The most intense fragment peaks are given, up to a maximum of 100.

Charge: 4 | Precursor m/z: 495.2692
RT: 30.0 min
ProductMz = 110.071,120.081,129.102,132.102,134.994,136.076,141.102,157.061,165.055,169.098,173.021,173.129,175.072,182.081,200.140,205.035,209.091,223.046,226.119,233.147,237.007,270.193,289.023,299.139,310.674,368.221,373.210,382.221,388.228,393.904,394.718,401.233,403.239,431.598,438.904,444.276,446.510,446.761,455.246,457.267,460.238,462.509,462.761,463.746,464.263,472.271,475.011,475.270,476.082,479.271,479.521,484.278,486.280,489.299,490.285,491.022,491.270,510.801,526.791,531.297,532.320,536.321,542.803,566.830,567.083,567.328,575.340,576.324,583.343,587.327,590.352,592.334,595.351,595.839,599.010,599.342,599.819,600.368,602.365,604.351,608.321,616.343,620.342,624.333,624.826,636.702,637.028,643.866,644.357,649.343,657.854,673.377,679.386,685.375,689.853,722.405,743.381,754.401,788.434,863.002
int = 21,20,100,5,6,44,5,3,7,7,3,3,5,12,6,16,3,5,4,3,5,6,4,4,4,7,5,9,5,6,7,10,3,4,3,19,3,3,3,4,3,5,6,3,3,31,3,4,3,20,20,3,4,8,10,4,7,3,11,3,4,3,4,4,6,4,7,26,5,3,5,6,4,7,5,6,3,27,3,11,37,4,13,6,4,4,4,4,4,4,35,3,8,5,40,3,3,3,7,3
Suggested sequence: RIMAKYYTRITM[Oxidation]KRM, 75%; else RIMAKYYTRITMKRM[Oxidation], 20%
Assigned peaks for the leading candidate: y8^2+ at 526.79, y9^2+ at 608.32, y10^2+ at 689.85, y10^3+ at 460.24, b2 at 270.19, b3 at 401.23, b4 at 472.27, b5 at 600.37, b6^2+ at 382.22, b7^2+ at 463.75, y9-CH4SO^2+ at 576.32, y10-CH4SO^2+ at 657.85, b4-NH3 at 455.25, b5-NH3 at 583.34, b6-H2O^2+ at 373.21, a4 at 444.28, precursor-CH4SO^4+ at 479.27, imm(Y) at 136.08, precursor-CH4SO^4+ isotope at 479.52

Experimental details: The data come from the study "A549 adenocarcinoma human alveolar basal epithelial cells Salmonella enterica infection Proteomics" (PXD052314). The study's record names Escherichia coli and Homo sapiens. Data were acquired on peptides that had not been treated with a protease. Instrument = Orbitrap Exploris 480; fragmentation = HCD.